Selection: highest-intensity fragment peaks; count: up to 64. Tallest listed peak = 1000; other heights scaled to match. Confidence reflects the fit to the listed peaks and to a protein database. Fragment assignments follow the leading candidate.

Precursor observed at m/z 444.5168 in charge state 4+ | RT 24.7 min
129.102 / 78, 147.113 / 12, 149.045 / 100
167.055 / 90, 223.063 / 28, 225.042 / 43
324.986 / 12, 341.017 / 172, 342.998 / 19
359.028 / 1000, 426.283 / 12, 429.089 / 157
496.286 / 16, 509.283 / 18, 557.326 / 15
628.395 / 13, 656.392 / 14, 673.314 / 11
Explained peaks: 129.102 = y1-H2O | 147.113 = y1 | 426.283 = b4 | 496.286 = y9^2 | 509.283 = y4 | 557.326 = b5 | 628.395 = a6 | 656.392 = b6
Match: RGLVMVKPGSIKPHQK (0.90)
Modifications: none
Chemical formula: C79H139N25O19S
Error: -1.1 ppm
Matched intensity: 10%
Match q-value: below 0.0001
From protein: Elongation factor Tu, mitochondrial (TUFM, P49411)
Neutral mass: 1774.038 Da

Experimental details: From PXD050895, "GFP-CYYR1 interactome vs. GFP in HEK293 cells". Sample origin: Homo sapiens. Recorded for this sample: strain: HEK293; material: cell lysate; extract: GFP-Trap affinity pull-down. Protein cleavage by trypsin. These are HCD spectra acquired on Q Exactive HF-X.